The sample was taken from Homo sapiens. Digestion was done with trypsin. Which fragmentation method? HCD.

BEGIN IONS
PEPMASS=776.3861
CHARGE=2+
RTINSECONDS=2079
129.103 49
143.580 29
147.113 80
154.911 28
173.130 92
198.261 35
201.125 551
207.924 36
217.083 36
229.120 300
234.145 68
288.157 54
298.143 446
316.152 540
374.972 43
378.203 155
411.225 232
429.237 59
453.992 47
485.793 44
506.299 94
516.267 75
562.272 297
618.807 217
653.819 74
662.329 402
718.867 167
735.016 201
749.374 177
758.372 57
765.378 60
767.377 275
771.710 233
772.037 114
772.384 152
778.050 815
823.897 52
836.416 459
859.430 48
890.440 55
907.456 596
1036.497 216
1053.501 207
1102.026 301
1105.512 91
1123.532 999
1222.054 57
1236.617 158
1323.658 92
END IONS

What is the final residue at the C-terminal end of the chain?
K, lysine.

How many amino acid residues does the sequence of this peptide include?
The peptide is 15 residues long.

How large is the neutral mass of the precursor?
Neutral mass = 2 × (m/z − 1.00728) = 1550.758 Da.

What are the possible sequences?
{"DLSLSEASENKGSSK": "99%"}

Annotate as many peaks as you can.
1123.532 = y11, 907.456 = y9, 201.125 = a2, 316.152 = b3, 836.416 = y8, 298.143 = b3-18, 662.329 = y13(2+), 229.120 = b2, 562.272 = y11(2+), 767.377 = precursor-18(2+), 411.225 = b4-18, 618.807 = y12(2+), 1036.497 = y10, 749.374 = y7, 718.867 = y14(2+), 1236.617 = y12, 378.203 = y4, 506.299 = y5, 1323.658 = y13, 1105.512 = y11-18, 147.113 = y1, 516.267 = b5, 653.819 = y13-17(2+), 234.145 = y2, 429.237 = b4, 890.440 = y9-17, 288.157 = a3, 129.103 = y1-18, 217.083 = int. SE

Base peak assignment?
For m/z 1123.532, the assignment is y11: the last 11 residues (SEASENKGSSK), charge 1+.

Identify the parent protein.
Matrix extracellular phosphoglycoprotein (MEPE, Q9NQ76), residues 71 to 85.

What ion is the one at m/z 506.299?
m/z 506.299 is due to y5, that is, the last 5 residues (KGSSK), charge 1+.

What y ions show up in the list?
y1, y2, y4, y5, y7, y8, y9, y10, y11, y12, y13 and y14.